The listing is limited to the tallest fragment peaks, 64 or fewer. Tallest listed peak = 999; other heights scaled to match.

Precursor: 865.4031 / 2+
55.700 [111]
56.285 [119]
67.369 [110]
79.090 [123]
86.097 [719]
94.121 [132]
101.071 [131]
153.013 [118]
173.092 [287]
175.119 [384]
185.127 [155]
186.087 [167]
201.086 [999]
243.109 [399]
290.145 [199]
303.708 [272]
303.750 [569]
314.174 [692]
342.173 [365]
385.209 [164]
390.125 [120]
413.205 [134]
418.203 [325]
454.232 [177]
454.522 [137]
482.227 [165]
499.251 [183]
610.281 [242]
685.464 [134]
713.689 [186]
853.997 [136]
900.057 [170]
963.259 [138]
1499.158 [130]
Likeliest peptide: AELANQVVDQEDQDR
How sure: very high, 99%
Elemental formula: C69H112N22O30
Intensity explained: 61%
Bond coverage: 7 of 14
Precursor neutral mass: 1728.792 Da
Interpreted peaks: 175.119 y1, 290.145 y2, 418.203 y3, 201.086 b2, 314.174 b3, 385.209 b4, 499.251 b5, 482.227 b5-NH3, 610.281 b6-NH3, 173.092 a2, 185.127 internal LA, 186.087 internal AN, 243.109 internal NQ, 86.097 imm(L/I), 101.071 imm(Q)

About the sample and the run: Species sampled: Fructobacillus tropaeoli. The sample: strain: CRL 2034; material: cell-free extract; medium: MRSf; time: 24 h growth; extract: size-exclusion chromatography selenium peak fraction, trypsin digest. Proteolysis: trypsin. Mass spectrometer Q Exactive HF, fragmentation HCD.